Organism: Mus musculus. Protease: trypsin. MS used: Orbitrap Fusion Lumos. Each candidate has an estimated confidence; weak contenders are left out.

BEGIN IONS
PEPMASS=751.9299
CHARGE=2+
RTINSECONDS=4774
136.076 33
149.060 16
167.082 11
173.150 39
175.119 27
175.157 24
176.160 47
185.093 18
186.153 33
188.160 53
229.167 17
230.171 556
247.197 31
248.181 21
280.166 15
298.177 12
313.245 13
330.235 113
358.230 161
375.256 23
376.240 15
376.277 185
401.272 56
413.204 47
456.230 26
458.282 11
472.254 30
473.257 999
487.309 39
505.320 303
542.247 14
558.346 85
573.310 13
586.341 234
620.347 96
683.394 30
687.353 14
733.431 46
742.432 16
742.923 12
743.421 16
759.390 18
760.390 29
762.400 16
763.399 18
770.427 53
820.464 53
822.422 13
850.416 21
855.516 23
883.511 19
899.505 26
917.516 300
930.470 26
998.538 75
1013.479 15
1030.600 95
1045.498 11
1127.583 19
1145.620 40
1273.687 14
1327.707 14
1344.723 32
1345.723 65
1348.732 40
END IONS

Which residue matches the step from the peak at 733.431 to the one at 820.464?
The gap equals 87.033 and corresponds to serine (S), which has a residue mass of 87.032.

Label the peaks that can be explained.
376.277 (y1), 505.320 (y2), 620.347 (y3), 733.431 (y4), 820.464 (y5), 917.516 (y6), 1030.600 (y7), 1145.620 (y8), 358.230 (b1), 473.257 (b2), 586.341 (b3), 683.394 (b4), 770.427 (b5), 883.511 (b6), 998.538 (b7), 1127.583 (b8), 487.309 (y2-18), 899.505 (y6-18), 456.230 (b2-17), 330.235 (a1), 558.346 (a3), 742.432 (a5), 855.516 (a6), 742.923 (precursor-18^2), 743.421 (precursor-17^2), 167.082 (int. PS-18), 185.093 (int. PS), 280.166 (int. LPS-18), 298.177 (int. LPS), 413.204 (int. DLPS), 542.247 (int. PSLDE), 230.171 (cleaved tag)

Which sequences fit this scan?
[+229.1629]-QDLPSLDEK[+229.1629] - firm

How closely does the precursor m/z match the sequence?
By calculation the m/z is 751.9270, which means an error of +3.9 ppm.

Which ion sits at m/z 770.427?
The peak at m/z 770.427 belongs to b5, i.e. the first 5 residues (QDLPS), charge 1+.

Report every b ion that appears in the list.
b1, b2, b3, b4, b5, b6, b7 and b8.